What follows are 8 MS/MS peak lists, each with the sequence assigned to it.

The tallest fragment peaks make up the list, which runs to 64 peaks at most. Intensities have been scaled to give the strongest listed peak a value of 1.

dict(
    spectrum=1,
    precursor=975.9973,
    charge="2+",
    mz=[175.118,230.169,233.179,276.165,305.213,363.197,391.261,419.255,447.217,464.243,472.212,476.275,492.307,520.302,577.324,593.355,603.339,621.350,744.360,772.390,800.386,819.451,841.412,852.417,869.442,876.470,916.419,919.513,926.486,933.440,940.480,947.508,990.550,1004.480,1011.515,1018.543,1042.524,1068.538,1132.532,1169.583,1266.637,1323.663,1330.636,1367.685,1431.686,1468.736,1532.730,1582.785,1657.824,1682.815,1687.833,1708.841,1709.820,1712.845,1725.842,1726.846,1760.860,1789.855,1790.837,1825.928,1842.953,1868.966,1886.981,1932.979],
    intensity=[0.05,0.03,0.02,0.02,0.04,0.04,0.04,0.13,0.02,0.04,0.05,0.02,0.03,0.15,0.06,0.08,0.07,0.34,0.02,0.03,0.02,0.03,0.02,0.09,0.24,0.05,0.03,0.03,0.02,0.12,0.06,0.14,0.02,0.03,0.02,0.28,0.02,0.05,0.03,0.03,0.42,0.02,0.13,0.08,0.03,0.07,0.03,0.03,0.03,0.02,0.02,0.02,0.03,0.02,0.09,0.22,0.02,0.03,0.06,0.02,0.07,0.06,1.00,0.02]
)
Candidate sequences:
* (tmtpro)-NTTPTGAAPPAGM(ox)TSTR (99%)
Molecular formula: C74[13C]7H136N22[15N]2O29S
Precursor error: -0.0 ppm
Matched intensity: 58%
Bonds covered: 11 of 16
Taxon: Mus musculus
Peaks accounted for: [(175.118, "y1"), (276.165, "y2"), (305.213, "cleaved tag"), (363.197, "y3"), (391.261, "a1"), (419.255, "b1"), (447.217, "y4-NH3"), (464.243, "y4"), (492.307, "a2"), (520.302, "b2"), (593.355, "a3"), (603.339, "b3-H2O"), (621.350, "b3"), (772.390, "y8-CH4SO"), (819.451, "b5"), (869.442, "y9-CH4SO"), (876.470, "b6"), (916.419, "y9-NH3"), (919.513, "a7"), (933.440, "y9"), (940.480, "y10-CH4SO"), (947.508, "b7"), (990.550, "a8"), (1004.480, "y10"), (1011.515, "y11-CH4SO"), (1018.543, "b8"), (1068.538, "y12-CH4SO"), (1132.532, "y12"), (1169.583, "y13-CH4SO"), (1266.637, "y14-CH4SO"), (1330.636, "y14"), (1367.685, "y15-CH4SO"), (1431.686, "y15"), (1468.736, "y16-CH4SO"), (1532.730, "y16")]

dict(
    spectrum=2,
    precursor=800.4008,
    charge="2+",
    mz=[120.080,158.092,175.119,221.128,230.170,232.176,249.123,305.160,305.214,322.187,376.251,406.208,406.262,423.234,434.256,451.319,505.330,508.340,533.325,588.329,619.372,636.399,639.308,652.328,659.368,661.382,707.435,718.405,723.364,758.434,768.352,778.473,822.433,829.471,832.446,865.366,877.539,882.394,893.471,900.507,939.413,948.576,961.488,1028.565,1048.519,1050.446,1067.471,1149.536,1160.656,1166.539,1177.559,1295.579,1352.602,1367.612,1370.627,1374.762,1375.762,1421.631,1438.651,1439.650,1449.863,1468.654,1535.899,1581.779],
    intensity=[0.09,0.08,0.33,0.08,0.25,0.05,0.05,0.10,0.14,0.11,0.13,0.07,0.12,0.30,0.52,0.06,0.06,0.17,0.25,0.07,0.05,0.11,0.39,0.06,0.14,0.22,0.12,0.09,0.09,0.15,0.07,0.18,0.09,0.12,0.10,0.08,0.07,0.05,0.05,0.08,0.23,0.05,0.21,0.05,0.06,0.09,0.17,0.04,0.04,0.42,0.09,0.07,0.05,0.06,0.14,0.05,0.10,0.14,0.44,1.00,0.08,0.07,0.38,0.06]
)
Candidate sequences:
* (tmtpro)-EVQGNESETFR (99%)
Molecular formula: C61[13C]7H107N17[15N]2O25
Precursor error: +0.6 ppm
Matched intensity: 49%
Bonds covered: 10 of 10
Taxon: Mus musculus
Peaks accounted for: [(120.080, "immonium F"), (158.092, "y1-NH3"), (175.119, "y1"), (221.128, "TF-CO internal"), (249.123, "TF internal"), (305.160, "y2-NH3"), (305.214, "cleaved tag"), (322.187, "y2"), (406.208, "y3-NH3"), (406.262, "a1"), (423.234, "y3"), (434.256, "b1"), (505.330, "a2"), (533.325, "b2"), (639.308, "y5"), (661.382, "b3"), (718.405, "b4"), (768.352, "y6"), (832.446, "b5"), (865.366, "y7-NH3"), (882.394, "y7"), (939.413, "y8"), (961.488, "b6"), (1048.519, "b7"), (1050.446, "y9-NH3"), (1067.471, "y9"), (1166.539, "y10"), (1177.559, "b8")]

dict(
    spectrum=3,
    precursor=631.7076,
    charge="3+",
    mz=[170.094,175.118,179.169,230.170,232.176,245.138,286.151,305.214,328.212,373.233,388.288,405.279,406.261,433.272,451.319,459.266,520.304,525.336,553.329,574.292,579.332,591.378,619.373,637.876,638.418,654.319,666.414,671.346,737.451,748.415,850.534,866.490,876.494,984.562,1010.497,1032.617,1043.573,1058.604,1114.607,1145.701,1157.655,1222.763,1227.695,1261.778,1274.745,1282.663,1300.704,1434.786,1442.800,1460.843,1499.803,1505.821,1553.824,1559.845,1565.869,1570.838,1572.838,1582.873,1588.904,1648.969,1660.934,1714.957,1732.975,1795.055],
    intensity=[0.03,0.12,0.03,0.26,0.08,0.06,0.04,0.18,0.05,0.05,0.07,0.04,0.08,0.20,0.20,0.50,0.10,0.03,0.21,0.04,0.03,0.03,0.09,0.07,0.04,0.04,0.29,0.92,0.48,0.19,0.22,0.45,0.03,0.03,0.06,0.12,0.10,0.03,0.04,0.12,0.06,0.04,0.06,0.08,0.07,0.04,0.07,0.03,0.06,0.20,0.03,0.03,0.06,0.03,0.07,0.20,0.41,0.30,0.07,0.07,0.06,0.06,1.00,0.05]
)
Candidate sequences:
* [+304.2071]-QSVELC[+45.9877]K[+304.2071]K[+304.2071] (90%)
Peaks accounted for: [(305.214, "cleaved tag"), (405.279, "a1"), (433.272, "b1"), (451.319, "y1"), (520.304, "b2"), (591.378, "a3"), (619.373, "b3"), (637.876, "y5(2+)"), (748.415, "b4"), (1010.497, "b6"), (1032.617, "y3"), (1145.701, "y4"), (1274.745, "y5"), (1442.800, "b7"), (1460.843, "y7")]

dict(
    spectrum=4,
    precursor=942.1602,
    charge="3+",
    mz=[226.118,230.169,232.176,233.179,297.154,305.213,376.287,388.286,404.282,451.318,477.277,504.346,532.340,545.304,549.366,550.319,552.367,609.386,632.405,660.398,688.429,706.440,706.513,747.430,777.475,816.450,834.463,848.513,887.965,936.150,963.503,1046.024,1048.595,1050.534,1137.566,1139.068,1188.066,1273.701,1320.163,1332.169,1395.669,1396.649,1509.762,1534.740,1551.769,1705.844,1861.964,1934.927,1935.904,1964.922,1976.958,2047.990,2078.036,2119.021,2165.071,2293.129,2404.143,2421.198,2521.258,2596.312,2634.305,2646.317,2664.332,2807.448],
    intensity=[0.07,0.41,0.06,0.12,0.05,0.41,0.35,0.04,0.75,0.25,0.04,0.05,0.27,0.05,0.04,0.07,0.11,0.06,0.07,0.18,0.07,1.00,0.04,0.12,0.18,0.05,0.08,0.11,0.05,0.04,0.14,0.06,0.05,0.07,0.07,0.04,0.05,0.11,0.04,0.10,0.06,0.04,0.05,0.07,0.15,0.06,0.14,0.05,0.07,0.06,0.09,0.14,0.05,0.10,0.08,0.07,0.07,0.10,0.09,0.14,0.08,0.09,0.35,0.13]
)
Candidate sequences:
* (tmtpro)-VQQSSESSGNSRPQAEAAPGTK(tmtpro) (99%)
Molecular formula: C104[13C]14H196N32[15N]4O43
Precursor error: -0.7 ppm
Matched intensity: 71%
Bonds covered: 17 of 21
Taxon: Mus musculus
Peaks accounted for: [(226.118, "PQ internal"), (297.154, "PQA internal"), (305.213, "cleaved tag"), (376.287, "a1"), (404.282, "b1"), (451.318, "y1"), (504.346, "a2"), (532.340, "b2"), (552.367, "y2"), (609.386, "y3"), (632.405, "a3"), (660.398, "b3"), (688.429, "y4-H2O"), (706.440, "y4"), (747.430, "b4"), (777.475, "y5"), (816.450, "b5-H2O"), (834.463, "b5"), (848.513, "y6"), (887.965, "y15(2+)"), (936.150, "parent-H2O(3+)"), (963.503, "b6"), (1048.595, "y8"), (1050.534, "b7"), (1137.566, "b8"), (1273.701, "y10"), (1395.669, "b11"), (1534.740, "b12-NH3"), (1551.769, "b12"), (1861.964, "y16"), (1976.958, "b16"), (2047.990, "b17"), (2078.036, "y18"), (2119.021, "b18"), (2165.071, "y19"), (2293.129, "y20"), (2404.143, "y21-NH3"), (2421.198, "y21")]

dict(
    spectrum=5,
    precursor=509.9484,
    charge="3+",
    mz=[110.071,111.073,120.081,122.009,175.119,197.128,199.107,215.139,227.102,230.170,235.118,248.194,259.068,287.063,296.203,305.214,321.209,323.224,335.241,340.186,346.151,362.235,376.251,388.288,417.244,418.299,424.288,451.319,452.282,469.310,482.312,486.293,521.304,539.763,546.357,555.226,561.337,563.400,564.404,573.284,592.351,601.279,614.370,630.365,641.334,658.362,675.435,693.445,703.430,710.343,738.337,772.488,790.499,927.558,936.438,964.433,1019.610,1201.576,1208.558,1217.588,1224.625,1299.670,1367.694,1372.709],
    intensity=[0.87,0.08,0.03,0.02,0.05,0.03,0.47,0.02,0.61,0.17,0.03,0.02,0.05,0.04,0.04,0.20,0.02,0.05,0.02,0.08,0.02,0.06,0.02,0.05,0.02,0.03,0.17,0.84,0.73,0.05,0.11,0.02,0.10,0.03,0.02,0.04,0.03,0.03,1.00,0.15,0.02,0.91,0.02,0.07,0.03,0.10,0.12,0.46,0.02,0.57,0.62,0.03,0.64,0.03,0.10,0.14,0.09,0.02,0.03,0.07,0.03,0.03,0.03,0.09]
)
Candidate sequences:
* [+304.2071]-FC[+45.9877]HPELK[+304.2071] (90%)
Taxon: Mus musculus
Peaks accounted for: [(110.071, "immonium H"), (111.073, "immonium H 13C"), (120.081, "immonium F"), (199.107, "PE-CO internal"), (227.102, "PE internal"), (235.118, "HP internal"), (259.068, "C[+45.9877]H-CO internal"), (287.063, "C[+45.9877]H internal"), (305.214, "cleaved tag"), (340.186, "PEL internal"), (424.288, "a1"), (451.319, "y1"), (452.282, "b1"), (564.404, "y2"), (573.284, "a2"), (601.279, "b2"), (675.435, "y3-H2O"), (693.445, "y3"), (710.343, "a3"), (738.337, "b3"), (772.488, "y4-H2O"), (790.499, "y4"), (927.558, "y5"), (936.438, "a5"), (964.433, "b5")]

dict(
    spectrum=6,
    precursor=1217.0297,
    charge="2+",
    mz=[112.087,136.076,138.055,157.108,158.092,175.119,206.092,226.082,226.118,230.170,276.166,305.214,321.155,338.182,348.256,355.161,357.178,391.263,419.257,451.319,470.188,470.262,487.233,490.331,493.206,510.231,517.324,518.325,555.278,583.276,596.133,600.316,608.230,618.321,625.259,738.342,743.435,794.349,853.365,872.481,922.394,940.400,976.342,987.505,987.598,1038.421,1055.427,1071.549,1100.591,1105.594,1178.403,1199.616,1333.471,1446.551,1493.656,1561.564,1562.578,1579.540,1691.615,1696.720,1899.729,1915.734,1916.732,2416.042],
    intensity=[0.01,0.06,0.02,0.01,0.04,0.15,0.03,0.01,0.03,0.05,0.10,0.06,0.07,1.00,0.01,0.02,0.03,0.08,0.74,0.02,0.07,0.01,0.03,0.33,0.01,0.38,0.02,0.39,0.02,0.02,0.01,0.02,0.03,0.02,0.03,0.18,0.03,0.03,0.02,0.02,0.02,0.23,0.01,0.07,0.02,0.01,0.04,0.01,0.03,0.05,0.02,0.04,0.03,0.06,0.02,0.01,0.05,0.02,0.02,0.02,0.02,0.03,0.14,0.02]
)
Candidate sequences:
* [+304.2071]-NVPQEDIC[+45.9877]EDSDIDGDYR (90%)
Taxon: Mus musculus
Peaks accounted for: [(112.087, "immonium R-NH3"), (136.076, "immonium Y"), (157.108, "y1-H2O"), (158.092, "y1-NH3"), (175.119, "y1"), (226.118, "PQ internal"), (305.214, "cleaved tag"), (321.155, "y2-NH3"), (338.182, "y2"), (355.161, "PQE internal"), (391.263, "a1"), (419.257, "b1"), (470.188, "PQED internal"), (490.331, "a2"), (493.206, "y4-NH3"), (510.231, "y4"), (518.325, "b2"), (583.276, "PQEDI internal"), (608.230, "y5-NH3"), (625.259, "y5"), (738.342, "y6"), (743.435, "b4"), (853.365, "y7"), (872.481, "b5"), (922.394, "y8-H2O"), (940.400, "y8"), (987.505, "b6"), (1055.427, "y9"), (1100.591, "b7"), (1333.471, "y11"), (1446.551, "y12"), (1493.656, "b10"), (1561.564, "y13"), (1915.734, "y16")]

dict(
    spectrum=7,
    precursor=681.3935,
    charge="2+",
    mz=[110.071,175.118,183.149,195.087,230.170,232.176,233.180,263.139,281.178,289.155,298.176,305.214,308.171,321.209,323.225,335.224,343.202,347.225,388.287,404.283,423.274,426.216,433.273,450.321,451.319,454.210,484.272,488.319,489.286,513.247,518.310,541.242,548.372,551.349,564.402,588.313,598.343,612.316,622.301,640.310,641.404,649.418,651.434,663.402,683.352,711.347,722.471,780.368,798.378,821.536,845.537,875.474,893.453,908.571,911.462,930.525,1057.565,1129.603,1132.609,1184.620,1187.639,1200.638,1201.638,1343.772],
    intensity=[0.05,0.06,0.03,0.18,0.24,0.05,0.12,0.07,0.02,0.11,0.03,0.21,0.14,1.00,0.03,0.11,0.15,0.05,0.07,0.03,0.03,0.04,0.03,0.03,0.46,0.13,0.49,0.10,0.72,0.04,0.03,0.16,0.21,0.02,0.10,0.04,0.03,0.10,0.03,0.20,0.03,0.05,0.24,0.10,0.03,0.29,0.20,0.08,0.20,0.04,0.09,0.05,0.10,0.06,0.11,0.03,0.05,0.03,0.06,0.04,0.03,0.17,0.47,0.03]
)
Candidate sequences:
* [+304.2071]-C[+45.9877]SVASIK[+304.2071] (90%)
Taxon: Mus musculus
Peaks accounted for: [(305.214, "cleaved tag"), (426.216, "a1"), (451.319, "y1"), (454.210, "b1"), (513.247, "a2"), (541.242, "b2"), (564.402, "y2"), (612.316, "a3"), (622.301, "b3-H2O"), (640.310, "b3"), (651.434, "y3"), (683.352, "a4"), (711.347, "b4"), (722.471, "y4"), (780.368, "b5-H2O"), (798.378, "b5"), (821.536, "y5"), (893.453, "b6-H2O"), (908.571, "y6"), (911.462, "b6")]

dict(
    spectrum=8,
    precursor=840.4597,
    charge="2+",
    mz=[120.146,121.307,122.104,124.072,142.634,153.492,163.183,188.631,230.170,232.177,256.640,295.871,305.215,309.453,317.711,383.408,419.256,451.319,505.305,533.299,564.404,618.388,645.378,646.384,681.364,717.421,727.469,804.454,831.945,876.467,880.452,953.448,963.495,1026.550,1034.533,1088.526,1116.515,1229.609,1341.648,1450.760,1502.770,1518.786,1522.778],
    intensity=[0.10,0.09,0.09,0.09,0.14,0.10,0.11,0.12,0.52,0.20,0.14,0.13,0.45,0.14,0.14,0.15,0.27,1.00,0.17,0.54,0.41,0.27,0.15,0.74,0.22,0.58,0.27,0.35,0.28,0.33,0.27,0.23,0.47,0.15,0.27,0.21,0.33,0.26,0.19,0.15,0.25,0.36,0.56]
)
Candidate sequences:
* [+304.2071]-NNLASC[+45.9877]YLK[+304.2071] (90%)
Peaks accounted for: [(305.215, "cleaved tag"), (419.256, "b1"), (451.319, "y1"), (505.305, "a2"), (533.299, "b2"), (564.404, "y2"), (618.388, "a3"), (646.384, "b3"), (717.421, "b4"), (727.469, "y3"), (804.454, "b5"), (831.945, "parent-NH3(2+)"), (876.467, "y4"), (953.448, "b6"), (963.495, "y5"), (1034.533, "y6"), (1116.515, "b7")]

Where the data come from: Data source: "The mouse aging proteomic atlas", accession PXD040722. The sample analysed here came from Mus musculus. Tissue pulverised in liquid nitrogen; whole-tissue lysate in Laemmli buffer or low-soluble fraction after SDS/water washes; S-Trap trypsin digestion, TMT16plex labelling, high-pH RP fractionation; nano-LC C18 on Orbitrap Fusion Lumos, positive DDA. The enzyme used for digestion was trypsin. Spectrometer: Orbitrap Fusion Lumos.